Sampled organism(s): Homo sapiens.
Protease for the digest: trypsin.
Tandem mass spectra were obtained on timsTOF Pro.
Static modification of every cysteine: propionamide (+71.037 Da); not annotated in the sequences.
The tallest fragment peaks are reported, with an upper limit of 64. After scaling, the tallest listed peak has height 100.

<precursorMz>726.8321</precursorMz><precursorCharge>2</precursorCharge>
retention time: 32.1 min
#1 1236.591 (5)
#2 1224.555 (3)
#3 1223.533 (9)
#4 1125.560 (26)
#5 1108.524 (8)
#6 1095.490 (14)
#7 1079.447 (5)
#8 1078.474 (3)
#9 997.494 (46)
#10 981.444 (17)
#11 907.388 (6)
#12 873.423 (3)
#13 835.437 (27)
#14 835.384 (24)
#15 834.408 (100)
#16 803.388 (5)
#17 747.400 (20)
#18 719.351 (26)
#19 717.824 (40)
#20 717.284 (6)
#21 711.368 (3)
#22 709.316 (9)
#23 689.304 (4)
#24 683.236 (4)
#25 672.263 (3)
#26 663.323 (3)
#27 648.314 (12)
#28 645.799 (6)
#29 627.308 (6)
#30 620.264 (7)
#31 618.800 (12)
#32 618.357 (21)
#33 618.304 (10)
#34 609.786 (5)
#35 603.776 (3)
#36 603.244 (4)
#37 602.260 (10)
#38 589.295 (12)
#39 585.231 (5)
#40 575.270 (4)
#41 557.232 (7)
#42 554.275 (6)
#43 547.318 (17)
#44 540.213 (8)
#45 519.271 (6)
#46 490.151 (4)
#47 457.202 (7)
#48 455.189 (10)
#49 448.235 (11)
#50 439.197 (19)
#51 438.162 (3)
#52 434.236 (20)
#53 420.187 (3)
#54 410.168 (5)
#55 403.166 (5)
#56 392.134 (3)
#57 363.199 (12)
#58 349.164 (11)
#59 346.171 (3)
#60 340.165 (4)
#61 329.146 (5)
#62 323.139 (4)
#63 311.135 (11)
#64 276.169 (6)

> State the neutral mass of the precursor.
That works out to 1451.650 Da: (m/z − 1.00728) × 2.

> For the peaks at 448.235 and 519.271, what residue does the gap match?
Here the gap is 71.036, a match for alanine (A) with its residue mass of 71.037.

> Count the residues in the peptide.
Residues: 12.

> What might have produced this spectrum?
{"QTQNFDAEAVCR": "near certain"}

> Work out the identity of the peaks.
717.82 parent-H2O++, 719.35 y6, 981.44 y8, 1095.49 y9, 648.31 y5, 448.24 y3, 349.16 y2, 455.19 b4-NH3, 602.26 b5-NH3, 717.28 b6-NH3, 519.27 y4, 340.17 b3-H2O
Apparently also in the isolation window: EAQQYSEALASTR, 2+, precursor 727.35. Ions: 276.17 y2, 329.15 b3, 363.20 y3, 434.24 y4, 457.20 b4, 547.32 y5, 618.36 y6, 620.26 b5, 747.40 y7, 997.49 y9, 1125.56 y10